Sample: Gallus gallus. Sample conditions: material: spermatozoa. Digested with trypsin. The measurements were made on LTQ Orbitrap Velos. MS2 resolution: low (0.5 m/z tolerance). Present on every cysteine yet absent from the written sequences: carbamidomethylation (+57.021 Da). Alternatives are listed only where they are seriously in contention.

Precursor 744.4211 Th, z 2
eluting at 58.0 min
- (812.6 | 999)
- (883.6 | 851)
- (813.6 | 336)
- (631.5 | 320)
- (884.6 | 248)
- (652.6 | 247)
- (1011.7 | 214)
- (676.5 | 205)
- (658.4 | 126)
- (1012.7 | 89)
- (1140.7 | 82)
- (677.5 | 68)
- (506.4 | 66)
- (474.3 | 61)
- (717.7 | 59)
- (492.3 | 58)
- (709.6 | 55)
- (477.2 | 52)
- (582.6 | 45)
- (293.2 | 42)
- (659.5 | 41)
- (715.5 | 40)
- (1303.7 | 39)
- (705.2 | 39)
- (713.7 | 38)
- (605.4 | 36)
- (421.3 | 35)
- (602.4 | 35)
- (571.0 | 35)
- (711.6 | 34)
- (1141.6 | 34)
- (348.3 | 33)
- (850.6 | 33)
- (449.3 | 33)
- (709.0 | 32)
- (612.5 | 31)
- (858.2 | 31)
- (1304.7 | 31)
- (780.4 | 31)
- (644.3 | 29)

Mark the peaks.
y_3 474.3, y_4 602.4, y_5 715.5, y_6 812.6, y_7 883.6, y_8 1011.7, y_8++ 506.4, y_9 1140.7, y_9++ 571.0, y_10 1303.7, y_10++ 652.6, y_11++ 709.0, b_3 348.3, b_4 477.2, b_5 605.4, b_6 676.5, b_6-H2O 658.4, a_4 449.3, b_6 13C 677.5, y_6 13C 813.6, y_7 13C 884.6, y_8 13C 1012.7, y_9 13C 1141.6, y_10 13C 1304.7

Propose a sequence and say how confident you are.
AIYEKAPLQLWR
Confidence in the match: 99%

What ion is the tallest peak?
The annotation at m/z 812.6 is y_6, which stands for the last 6 residues (PLQLWR), charge 1+.

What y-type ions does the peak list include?
y3, y4, y5, y6, y7, y8, y9, y10 and y11.